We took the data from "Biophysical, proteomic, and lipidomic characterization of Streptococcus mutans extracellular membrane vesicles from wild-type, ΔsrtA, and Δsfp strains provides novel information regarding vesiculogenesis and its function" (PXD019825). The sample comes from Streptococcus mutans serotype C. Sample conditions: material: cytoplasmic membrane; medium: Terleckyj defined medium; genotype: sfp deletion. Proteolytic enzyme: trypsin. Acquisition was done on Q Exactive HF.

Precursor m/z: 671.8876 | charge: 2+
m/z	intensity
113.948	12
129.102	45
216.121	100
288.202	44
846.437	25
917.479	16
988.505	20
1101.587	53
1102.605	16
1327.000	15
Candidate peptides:
* KILAAAGVSEDIR | strong, 90%
Modified residues: none | Formula: C58H103N17O19 | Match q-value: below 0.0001 | Protein: Small ribosomal subunit protein uS13 (rpsM, Q8DS35)
Annotated peaks: y2 = 288.20 | y8 = 846.44 | y9 = 917.48 | y10 = 988.51 | y11 = 1101.59